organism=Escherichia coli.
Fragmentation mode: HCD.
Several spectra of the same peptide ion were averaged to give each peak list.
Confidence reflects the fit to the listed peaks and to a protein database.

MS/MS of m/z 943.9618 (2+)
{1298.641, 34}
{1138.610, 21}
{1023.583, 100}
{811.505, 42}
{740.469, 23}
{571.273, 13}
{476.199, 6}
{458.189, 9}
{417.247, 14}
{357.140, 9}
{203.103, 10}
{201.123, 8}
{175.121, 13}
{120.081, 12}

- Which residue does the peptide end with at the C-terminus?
  R, that is, arginine.

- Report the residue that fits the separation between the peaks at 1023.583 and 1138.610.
  The residue mass of aspartate (D) is 115.027, which matches the gap of 115.027.

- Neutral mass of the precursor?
  Neutral mass = 2 × (m/z − 1.00728) = 1885.909 Da.

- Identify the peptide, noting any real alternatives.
  * TTGDTLC[+57.0215]DPDAPIILER: near certain

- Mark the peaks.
  1023.583 [y9], 811.505 [y7], 1298.641 [y11], 740.469 [y6], 1138.610 [y10], 417.247 [y3], 175.121 [y1], 571.273 [b6-H2O], 203.103 [b2], 357.140 [b4-H2O], 458.189 [b5-H2O], 476.199 [b5]

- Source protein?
  Elongation factor G (fusA, P0A6M8), residues 392 to 408.